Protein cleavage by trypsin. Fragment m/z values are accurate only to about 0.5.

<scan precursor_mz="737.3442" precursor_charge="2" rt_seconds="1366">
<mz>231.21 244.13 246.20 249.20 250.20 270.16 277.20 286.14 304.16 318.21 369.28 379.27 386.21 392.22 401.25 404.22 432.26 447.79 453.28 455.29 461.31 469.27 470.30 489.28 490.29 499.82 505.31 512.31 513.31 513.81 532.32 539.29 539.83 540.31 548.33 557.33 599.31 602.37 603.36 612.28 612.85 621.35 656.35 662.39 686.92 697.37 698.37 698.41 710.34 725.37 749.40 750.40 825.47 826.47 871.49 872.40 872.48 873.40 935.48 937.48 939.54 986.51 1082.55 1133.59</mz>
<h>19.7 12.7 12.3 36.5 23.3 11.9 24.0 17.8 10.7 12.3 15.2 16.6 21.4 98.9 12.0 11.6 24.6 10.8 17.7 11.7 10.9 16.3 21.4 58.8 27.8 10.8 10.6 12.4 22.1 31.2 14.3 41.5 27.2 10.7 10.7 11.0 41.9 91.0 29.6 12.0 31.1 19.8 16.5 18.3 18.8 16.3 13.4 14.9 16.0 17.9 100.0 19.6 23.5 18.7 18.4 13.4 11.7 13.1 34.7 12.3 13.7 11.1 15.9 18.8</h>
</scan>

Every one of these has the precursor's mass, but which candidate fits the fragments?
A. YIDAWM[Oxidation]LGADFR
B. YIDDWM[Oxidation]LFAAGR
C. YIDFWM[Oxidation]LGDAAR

YIDFWM[Oxidation]LGDAAR, candidate C. In terms of matched b and y ions, the counts are 5 for A, 4 for B and 13 for C.

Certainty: high
Peaks accounted for: 749.40 y7, 392.22 b3, 602.37 y6, 489.28 y5, 599.31 y10^2, 539.29 b4, 249.20 a2, 935.48 y8, 603.36 y6 iso1, 432.26 y4, 277.20 b2, 750.40 y7 iso1, 725.37 b5, 697.37 a5, 1082.55 y9, 246.20 y2